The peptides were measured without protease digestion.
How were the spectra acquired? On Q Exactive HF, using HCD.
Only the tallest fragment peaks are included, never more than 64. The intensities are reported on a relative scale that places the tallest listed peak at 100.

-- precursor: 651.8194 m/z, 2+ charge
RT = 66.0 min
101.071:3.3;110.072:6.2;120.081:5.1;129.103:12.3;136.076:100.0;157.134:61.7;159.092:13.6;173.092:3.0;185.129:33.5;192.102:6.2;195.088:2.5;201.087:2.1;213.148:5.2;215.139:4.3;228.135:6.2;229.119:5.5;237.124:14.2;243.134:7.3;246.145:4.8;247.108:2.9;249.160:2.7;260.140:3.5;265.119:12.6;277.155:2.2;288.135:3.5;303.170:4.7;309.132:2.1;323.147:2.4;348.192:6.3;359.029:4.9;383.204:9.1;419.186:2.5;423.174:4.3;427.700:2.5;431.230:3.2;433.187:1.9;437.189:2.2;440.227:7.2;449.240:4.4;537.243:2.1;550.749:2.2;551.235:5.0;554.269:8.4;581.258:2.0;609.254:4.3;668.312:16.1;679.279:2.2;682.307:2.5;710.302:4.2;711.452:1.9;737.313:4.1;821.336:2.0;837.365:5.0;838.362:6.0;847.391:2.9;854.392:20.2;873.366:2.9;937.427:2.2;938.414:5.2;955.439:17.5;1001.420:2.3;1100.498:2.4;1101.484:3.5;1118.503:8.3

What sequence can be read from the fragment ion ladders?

The precursor, m/z 651.8194 with charge state 2+, has neutral mass 1301.624 Da.

With water plus a proton (19.018) as the starting point, the y ladder from the C-terminus reads:
y2 246.145: +227.127 = tentatively A + R, or L/I + N, or Q + V, order unknown
y3 383.204: +137.059 = H
y4 440.227: +57.023 = G
y5 554.269: +114.042 = N
y6 668.312: +114.043 = N
y7 854.392: +186.080 = W
y8 955.439: +101.047 = T
y9 1118.503: +163.064 = Y
Gap from the last y ion to MH+: 184.13 = tentatively A + L/I, order unknown

We read the b series from the N-terminus, starting from a proton (1.007):
b2 185.129: +184.122 = tentatively A + L/I, order unknown
b3 348.192: +163.063 = Y
b4 449.240: +101.048 = T

Putting the steps together: {184.122}YTWNNGH{227.127}. This is not a full sequence.

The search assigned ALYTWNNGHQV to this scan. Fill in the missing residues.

184.122: AL, 184.121 by calculation
227.127: QV, 227.127 by calculation
Its calculated mass is 1301.615 Da, and the precursor gives 1301.624.

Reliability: 0.99
Ion assignments:
immonium Q	101.071
immonium H	110.072
immonium Y	136.076
a2	157.134
immonium W	159.092
b2	185.129
int(GH)	195.088
y2-H2O	228.135
y2-NH3	229.119
int(YT-CO)	237.124
y2	246.145
int(YT-H2O)	247.108
int(LY-CO)	249.160
int(TW-CO)	260.140
int(YT)	265.119
int(LY)	277.155
int(TW)	288.135
int(NGH)	309.132
int(GHQ)	323.147
b3	348.192
y3	383.204
y7-NH3++	419.186
int(NNGH)	423.174
y7++	427.700
b4-H2O	431.230
int(NGHQ)	437.189
y4	440.227
b4	449.240
y5-NH3	537.243
y9-H2O++	550.749
y5	554.269
y6	668.312
y7-NH3	837.365
y7	854.392
y8-H2O	937.427
y8-NH3	938.414
y8	955.439
y9-H2O	1100.498
y9-NH3	1101.484
y9	1118.503